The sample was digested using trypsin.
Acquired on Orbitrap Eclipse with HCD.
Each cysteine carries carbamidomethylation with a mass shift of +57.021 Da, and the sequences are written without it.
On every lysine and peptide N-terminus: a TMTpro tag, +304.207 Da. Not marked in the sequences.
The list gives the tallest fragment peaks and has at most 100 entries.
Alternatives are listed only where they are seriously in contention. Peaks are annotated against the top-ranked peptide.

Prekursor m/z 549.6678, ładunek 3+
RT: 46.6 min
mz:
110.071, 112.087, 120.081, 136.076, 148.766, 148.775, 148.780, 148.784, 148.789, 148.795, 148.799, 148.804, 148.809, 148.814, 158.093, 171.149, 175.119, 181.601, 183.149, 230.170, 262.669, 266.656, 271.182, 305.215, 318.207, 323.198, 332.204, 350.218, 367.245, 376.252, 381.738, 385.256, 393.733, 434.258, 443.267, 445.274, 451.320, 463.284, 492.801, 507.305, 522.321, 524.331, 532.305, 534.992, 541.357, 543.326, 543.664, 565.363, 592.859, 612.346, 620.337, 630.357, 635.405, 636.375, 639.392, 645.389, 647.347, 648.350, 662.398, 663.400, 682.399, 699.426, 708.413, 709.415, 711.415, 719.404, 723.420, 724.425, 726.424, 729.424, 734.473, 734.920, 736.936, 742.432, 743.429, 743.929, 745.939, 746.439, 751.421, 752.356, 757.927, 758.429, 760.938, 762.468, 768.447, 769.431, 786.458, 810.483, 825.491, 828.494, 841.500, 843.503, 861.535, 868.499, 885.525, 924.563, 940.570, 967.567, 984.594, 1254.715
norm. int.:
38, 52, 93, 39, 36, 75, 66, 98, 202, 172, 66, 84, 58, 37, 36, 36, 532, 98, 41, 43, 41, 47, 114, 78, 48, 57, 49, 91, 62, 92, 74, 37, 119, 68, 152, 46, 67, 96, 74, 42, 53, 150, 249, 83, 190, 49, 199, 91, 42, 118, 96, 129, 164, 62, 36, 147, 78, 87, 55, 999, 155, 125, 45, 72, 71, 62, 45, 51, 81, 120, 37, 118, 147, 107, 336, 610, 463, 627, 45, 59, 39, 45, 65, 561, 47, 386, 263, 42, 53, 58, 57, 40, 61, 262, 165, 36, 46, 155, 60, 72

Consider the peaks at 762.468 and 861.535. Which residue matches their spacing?
Delta = 99.067; match: valine (V) (residue mass 99.068).

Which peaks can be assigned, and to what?
175.119: y1+
541.357: y4+
271.182: y4++
699.426: y6+
350.218: y6++
786.458: y7+
393.733: y7++
885.525: y8+
443.267: y8++
984.594: y9+
492.801: y9++
592.859: y11++
636.375: y12++
376.252: b1+
463.284: b2+
663.400: b4+
762.468: b5+
861.535: b6+
736.936: b12++
158.093: y1-NH3+
524.331: y4-NH3+
262.669: y4-NH3++
682.399: y6-NH3+
768.447: y7-H2O+
769.431: y7-NH3+
868.499: y8-NH3+
434.258: y8-H2O++
967.567: y9-NH3+
1254.715: y12-NH3+
445.274: b2-H2O+
532.305: b3-H2O+
645.389: b4-H2O+
522.321: a3+
635.405: a4+
734.473: a5+
543.664: precursor-H2O+++
367.245: internal PIR
112.087: immonium R-NH3
305.215: tag ion

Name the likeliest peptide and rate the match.
ASSIVVSGTPIRR
Conf.: near certain

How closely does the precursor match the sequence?
Using the theoretical m/z of 549.6673, one obtains an error of +1.0 ppm.

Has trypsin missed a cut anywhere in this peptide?
1; cleavage was missed after R12.